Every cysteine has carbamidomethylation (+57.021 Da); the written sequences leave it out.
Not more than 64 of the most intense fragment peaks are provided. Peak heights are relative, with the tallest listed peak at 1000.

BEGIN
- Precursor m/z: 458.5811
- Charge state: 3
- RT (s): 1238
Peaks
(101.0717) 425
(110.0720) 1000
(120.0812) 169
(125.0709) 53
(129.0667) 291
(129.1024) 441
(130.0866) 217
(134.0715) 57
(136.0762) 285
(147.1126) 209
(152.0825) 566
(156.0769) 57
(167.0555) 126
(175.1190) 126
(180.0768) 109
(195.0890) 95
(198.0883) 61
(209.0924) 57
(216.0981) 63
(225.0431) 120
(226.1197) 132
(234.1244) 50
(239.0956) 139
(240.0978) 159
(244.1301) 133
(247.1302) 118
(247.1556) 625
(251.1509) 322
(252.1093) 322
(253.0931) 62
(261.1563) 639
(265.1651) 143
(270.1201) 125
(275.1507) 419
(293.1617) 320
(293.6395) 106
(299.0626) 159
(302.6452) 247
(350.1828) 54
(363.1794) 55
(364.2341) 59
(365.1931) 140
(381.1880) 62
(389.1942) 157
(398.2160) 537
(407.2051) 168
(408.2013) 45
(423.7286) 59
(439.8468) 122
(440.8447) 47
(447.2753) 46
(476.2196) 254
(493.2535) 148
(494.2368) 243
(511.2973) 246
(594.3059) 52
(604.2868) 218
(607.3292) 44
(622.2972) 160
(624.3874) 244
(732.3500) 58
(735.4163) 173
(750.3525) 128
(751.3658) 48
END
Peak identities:
m/z 147.1126: y1+
m/z 261.1563: y2+
m/z 398.2160: y3+
m/z 511.2973: y4+
m/z 624.3874: y5+
m/z 180.0768: b1+
m/z 293.1617: b2+
m/z 350.1828: b3+
m/z 407.2051: b4+
m/z 494.2368: b5+
m/z 622.2972: b6+
m/z 750.3525: b7+
m/z 129.1024: y1-H2O+
m/z 130.0866: y1-NH3+
m/z 244.1301: y2-NH3+
m/z 381.1880: y3-NH3+
m/z 735.4163: y6-NH3+
m/z 275.1507: b2-H2O+
m/z 389.1942: b4-H2O+
m/z 604.2868: b6-H2O+
m/z 302.6452: b6-H2O++
m/z 732.3500: b7-H2O+
m/z 152.0825: a1+
m/z 265.1651: a2+
m/z 198.0883: internal SQ-H2O
m/z 216.0981: internal SQ
m/z 251.1509: internal LH
m/z 252.1093: internal HN
m/z 364.2341: internal LLH
m/z 365.1931: internal LHN
m/z 101.0717: imm(Q)
m/z 110.0720: imm(H)
Proposed sequence: [Acetyl]-HLGGSQQLLHNK 99%
Calculated monoisotopic mass: 1372.7211 Da; Error: +0.2 ppm; Protein's organism: Homo sapiens; Order not shown by the fragments: none

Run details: The biological material was derived from Homo sapiens. Experimental condition: material: ejaculated spermatozoa. The proteins were cleaved with trypsin. Fragmentation by HCD.